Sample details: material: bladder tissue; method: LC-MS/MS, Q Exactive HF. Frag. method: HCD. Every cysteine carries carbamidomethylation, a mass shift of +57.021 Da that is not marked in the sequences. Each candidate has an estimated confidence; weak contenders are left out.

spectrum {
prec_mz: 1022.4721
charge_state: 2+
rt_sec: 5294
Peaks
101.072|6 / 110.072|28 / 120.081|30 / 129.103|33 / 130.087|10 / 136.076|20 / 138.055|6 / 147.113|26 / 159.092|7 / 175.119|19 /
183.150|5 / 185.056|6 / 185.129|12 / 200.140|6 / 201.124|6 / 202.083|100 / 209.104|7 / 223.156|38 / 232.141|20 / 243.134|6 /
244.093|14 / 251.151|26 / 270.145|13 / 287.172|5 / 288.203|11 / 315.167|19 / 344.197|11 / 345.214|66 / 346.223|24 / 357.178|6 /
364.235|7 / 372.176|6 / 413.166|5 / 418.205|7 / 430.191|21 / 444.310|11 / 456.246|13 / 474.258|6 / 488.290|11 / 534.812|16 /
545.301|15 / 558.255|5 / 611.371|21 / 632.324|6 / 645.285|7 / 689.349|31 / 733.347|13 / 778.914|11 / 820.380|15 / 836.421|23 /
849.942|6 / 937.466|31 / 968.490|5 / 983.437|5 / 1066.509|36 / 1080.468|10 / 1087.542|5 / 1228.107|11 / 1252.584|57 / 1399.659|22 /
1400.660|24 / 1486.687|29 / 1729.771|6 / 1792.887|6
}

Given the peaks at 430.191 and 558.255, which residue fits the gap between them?
The residue mass of glutamine (Q) is 128.059, which matches the gap of 128.064.

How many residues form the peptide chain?
The peptide is 18 residues long.

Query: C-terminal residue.
Lysine, written K.

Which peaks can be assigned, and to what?
147.113: y1 +K
345.214: y3 +PT
474.258: y4 +E
632.324: y6 +SA
689.349: y7 +G
836.421: y8 +F
937.466: y9 +T
1066.509: y10 +E
1252.584: y11 +W
1399.659: y12 +F
1486.687: y13 +S
1729.771: y15 +DQ
202.083: b2 +SN
315.167: b3 +I
430.191: b4 +D
558.255: b5 +Q
645.285: b6 +S
129.103: y1-18
130.087: y1-17
456.246: y4-18
185.056: b2-17
413.166: b4-17
287.172: a3
244.093: internal DQ
357.178: internal IDQ
101.072: imm Q
120.081: imm F
159.092: imm W
1400.660: y12 iso1

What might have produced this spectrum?
SNIDQSFWETFGSAEPTK (99%)

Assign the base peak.
At m/z 202.083: b2, corresponding to the first 2 residues (SN), charge 1+.